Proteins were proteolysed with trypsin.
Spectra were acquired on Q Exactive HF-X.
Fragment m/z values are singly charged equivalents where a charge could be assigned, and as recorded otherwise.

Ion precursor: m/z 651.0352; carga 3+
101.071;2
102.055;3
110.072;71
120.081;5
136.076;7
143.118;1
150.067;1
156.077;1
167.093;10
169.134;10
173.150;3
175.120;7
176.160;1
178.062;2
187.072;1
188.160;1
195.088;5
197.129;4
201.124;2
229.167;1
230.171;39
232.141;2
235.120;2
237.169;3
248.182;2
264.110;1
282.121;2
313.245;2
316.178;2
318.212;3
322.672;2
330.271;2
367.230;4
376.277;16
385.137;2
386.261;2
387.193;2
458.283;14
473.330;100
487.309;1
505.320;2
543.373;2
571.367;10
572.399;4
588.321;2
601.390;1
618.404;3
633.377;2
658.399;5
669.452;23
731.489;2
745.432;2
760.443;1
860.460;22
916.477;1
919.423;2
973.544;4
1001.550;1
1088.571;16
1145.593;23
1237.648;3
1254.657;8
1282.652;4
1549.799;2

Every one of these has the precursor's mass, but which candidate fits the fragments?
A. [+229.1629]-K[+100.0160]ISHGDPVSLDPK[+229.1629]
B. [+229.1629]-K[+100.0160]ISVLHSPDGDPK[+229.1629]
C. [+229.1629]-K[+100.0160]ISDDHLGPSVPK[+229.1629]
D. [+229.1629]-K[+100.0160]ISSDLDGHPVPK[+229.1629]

[+229.1629]-K[+100.0160]ISSDLDGHPVPK[+229.1629], candidate D.

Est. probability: 90%
Annotated peaks: y1+ 376.277, y2+ 473.330, y2++ 237.169, y3+ 572.399, y4+ 669.452, b1+ 458.283, b2+ 571.367, b3+ 658.399, b4+ 745.432, b5+ 860.460, b6+ 973.544, b7+ 1088.571, b8+ 1145.593, b9+ 1282.652, a2+ 543.373, a9+ 1254.657, GH-CO internal 167.093, PV-CO internal 169.134, GH internal 195.088, PV internal 197.129, IS internal 201.124, HP internal 235.120, Imm-H 110.072, intact tag 230.171